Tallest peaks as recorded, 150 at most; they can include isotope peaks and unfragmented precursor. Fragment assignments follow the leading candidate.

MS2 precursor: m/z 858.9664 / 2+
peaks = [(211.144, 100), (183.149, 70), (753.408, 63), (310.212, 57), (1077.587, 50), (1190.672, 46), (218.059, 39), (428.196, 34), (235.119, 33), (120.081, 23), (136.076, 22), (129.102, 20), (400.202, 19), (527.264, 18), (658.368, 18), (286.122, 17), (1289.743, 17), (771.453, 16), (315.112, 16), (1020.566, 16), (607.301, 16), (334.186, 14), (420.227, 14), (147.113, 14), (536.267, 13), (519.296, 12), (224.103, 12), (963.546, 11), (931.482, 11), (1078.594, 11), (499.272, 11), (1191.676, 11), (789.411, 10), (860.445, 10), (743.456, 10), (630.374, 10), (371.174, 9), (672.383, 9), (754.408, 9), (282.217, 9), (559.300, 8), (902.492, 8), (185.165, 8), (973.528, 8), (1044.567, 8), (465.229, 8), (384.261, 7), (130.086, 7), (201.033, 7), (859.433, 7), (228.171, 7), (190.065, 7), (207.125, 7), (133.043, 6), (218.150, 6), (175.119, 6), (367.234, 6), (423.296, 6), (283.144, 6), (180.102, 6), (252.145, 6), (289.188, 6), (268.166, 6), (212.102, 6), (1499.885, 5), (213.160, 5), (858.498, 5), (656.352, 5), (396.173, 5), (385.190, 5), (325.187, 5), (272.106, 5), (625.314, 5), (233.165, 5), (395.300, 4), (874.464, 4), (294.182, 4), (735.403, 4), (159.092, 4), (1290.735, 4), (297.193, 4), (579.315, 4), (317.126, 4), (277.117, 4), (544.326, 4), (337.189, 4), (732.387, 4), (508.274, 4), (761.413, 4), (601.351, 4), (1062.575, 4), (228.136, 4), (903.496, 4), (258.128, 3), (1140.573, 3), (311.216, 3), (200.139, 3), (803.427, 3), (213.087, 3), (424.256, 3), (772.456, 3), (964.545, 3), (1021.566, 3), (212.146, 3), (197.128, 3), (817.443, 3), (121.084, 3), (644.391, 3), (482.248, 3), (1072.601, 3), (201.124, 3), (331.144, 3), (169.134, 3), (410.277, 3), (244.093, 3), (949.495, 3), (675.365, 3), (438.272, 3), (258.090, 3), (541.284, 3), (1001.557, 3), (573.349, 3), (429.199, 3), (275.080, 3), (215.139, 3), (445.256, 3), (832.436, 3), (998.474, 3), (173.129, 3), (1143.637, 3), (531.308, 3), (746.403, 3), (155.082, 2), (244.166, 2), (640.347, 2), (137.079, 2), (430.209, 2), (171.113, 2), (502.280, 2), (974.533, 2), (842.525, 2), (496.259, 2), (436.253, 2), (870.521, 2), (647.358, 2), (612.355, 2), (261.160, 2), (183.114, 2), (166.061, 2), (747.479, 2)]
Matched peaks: 147.11 -> y1 +K, 218.15 -> y2 +A, 289.19 -> y3 +A, 420.23 -> y4 +M, 519.30 -> y5 +V, 656.35 -> y6 +H, 753.41 -> y7 +P, 963.55 -> y9 +PL, 1020.57 -> y10 +G, 1077.59 -> y11 +G, 1190.67 -> y12 +I, 1289.74 -> y13 +V, 1499.89 -> y15 +PL, 218.06 -> b2 +GC[Carbamidomethyl], 315.11 -> b3 +P, 428.20 -> b4 +L, 527.26 -> b5 +V, 640.35 -> b6 +I, 129.10 -> y1-H2O, 130.09 -> y1-NH3, 200.14 -> y2-H2O, 201.12 -> y2-NH3, 190.07 -> a2, 400.20 -> a4, 499.27 -> a5, 612.36 -> a6, 212.10 -> internal GGP, 228.14 -> internal IGG, 268.17 -> internal GPL, 310.21 -> internal PLV, 325.19 -> internal IGGP, 334.19 -> internal PHV, 371.17 -> internal C[Carbamidomethyl]PL, 423.30 -> internal PLVI, 445.26 -> internal PLPH, 465.23 -> internal PHVM, 536.27 -> internal PHVMA, 544.33 -> internal PLPHV, 607.30 -> internal PHVMAA, 675.37 -> internal PLPHVM, 133.04 -> imm. C(cam), 311.22 -> internal PLV M+1, 429.20 -> b4 M+1, 754.41 -> y7 M+1, 964.55 -> y9 M+1, 1021.57 -> y10 M+1, 1078.59 -> y11 M+1, 1191.68 -> y12 M+1, 1290.74 -> y13 M+1
Best candidate: GC[Carbamidomethyl]PLVIGGPLPHVMAAK
How sure: firm, 99%
Calculated mass: 1715.9215 Da
Precursor error: -1.9 ppm
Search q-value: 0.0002
Source protein: Serine hydroxymethyltransferase (glyA, Q73JA7)
Protein's organism: Treponema denticola
Measured neutral mass: 1715.918 Da
Residues whose order the peaks leave open: G1-C2, P9-L10

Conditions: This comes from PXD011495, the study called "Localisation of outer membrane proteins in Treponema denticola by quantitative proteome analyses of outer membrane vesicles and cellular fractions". Sampled organism(s): Treponema denticola ATCC 35405. Sample details: strain: ATCC 35405. Proteolysis was carried out with trypsin. Spectra were acquired on Q Exactive.